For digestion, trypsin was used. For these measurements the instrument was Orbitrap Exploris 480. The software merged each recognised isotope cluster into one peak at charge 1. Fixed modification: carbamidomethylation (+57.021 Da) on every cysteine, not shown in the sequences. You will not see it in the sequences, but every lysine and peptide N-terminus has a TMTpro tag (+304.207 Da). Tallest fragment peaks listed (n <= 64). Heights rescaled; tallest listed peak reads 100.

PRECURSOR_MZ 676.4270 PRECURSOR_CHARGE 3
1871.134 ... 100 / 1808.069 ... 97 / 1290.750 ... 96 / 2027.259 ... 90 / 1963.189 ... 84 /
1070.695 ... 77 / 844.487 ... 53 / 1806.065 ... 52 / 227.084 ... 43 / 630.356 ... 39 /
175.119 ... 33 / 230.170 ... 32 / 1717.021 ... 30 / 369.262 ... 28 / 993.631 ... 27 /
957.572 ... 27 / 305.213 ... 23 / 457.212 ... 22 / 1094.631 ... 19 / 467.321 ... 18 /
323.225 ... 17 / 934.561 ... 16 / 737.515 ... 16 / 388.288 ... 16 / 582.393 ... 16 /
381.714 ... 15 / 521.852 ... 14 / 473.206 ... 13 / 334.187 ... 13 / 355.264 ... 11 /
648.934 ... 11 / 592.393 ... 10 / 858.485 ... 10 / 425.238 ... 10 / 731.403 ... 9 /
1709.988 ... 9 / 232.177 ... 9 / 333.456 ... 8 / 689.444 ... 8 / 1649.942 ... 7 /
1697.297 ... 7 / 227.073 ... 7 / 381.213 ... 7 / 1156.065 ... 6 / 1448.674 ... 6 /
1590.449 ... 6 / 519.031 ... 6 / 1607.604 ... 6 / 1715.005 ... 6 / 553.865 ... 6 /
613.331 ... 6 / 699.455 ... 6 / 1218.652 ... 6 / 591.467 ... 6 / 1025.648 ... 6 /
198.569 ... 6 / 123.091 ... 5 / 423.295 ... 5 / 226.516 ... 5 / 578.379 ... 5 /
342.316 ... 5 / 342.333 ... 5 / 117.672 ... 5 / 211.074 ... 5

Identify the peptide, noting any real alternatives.
KPVHILTPSATVR
Probability correct: 99%

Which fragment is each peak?
175.119 = y1; 305.213 = tag ion; 334.187 = int. PVH; 369.262 = b1++; 467.321 = b3++; 592.393 = b5++; 613.331 = y6-NH3; 630.356 = y6; 648.934 = b6++; 699.455 = b7++; 731.403 = y7; 737.515 = b1; 844.487 = y8; 957.572 = y9; 1070.695 = b4; 1094.631 = y10; 1290.750 = y12; 2027.259 = prec

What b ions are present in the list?
b1, b3, b4, b5, b6 and b7.

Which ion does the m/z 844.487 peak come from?
The peak at m/z 844.487 is the ion y8, which here means the last 8 residues (LTPSATVR), charge 1+.

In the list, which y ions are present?
y1, y6, y7, y8, y9, y10 and y12.